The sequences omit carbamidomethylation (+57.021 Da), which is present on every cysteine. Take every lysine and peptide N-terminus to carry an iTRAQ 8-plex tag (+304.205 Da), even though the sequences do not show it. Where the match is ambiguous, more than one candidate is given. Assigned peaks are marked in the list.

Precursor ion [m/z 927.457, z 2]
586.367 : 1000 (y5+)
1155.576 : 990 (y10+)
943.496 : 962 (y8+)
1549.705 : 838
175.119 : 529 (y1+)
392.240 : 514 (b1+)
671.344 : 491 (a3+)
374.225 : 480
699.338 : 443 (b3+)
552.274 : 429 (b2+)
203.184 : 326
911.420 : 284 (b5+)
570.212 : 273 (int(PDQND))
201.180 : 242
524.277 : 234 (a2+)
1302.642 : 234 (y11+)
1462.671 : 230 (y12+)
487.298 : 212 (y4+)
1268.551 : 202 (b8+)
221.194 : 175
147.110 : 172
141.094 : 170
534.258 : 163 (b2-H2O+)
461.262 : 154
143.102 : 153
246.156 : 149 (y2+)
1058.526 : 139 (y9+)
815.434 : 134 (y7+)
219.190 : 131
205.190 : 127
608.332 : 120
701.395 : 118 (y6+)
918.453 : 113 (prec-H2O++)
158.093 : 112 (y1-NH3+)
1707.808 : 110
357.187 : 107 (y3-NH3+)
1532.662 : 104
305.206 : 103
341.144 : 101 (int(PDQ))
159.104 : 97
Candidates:
1. SCFPDQNDVIQAR	0.99
Bonds covered: 11 of 12; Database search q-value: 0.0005; Observed mass: 1852.899 Da; Termini: one end was not made by the enzyme; Order not shown by the fragments: I10-Q11

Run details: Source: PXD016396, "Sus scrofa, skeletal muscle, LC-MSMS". Organism of origin: Sus scrofa domesticus. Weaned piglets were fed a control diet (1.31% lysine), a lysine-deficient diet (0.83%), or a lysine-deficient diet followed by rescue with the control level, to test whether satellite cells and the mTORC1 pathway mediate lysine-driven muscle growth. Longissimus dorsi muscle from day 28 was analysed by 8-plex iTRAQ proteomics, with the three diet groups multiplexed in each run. Digestion was done with trypsin. Instrument: Orbitrap Fusion (fragmentation by HCD).